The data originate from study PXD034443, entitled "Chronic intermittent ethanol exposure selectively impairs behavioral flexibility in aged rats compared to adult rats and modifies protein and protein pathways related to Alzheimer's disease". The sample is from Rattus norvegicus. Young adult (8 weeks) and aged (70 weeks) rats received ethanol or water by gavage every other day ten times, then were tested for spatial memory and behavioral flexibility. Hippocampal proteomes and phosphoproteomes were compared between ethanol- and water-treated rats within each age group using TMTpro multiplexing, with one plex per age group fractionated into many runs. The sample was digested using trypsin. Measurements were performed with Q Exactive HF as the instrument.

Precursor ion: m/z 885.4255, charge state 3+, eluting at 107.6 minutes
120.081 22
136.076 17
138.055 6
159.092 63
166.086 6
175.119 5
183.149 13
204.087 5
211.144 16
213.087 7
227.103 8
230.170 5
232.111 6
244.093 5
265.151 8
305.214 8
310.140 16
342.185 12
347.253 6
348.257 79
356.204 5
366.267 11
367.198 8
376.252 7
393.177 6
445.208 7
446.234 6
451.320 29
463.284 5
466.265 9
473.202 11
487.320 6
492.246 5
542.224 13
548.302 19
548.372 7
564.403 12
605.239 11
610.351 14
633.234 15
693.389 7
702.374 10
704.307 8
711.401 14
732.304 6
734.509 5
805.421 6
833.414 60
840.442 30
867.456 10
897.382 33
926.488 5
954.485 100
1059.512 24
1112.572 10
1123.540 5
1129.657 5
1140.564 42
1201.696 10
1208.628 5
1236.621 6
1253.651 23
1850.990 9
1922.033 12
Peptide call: (tmtpro)-ASFTENWLPIMYPPDYC(cam)VF 99%
Calculated monoisotopic mass: 2653.2558 Da; Share of listed intensity explained: 62%; Species: Rattus norvegicus; Peptide ends: one end was not made by the enzyme; Residues whose order the peaks leave open: P9-Y12, P13-V18
Assignments:
120.081 imm(F)
136.076 imm(Y)
159.092 imm(W)
166.086 y1
183.149 LP-CO internal
211.144 LP internal
213.087 PD internal
244.093 EN internal
305.214 cleaved tag
310.140 PPD internal
342.185 PIM internal
348.257 a1
376.252 b1
463.284 b2
473.202 YPPD internal
610.351 b3
633.234 PPDYC(cam) internal
693.389 b4-H2O
711.401 b4
732.304 PPDYC(cam)V internal
840.442 b5
897.382 y7
926.488 a6
954.485 b6
1112.572 a7
1123.540 b7-NH3
1140.564 b7
1236.621 b8-NH3
1253.651 b8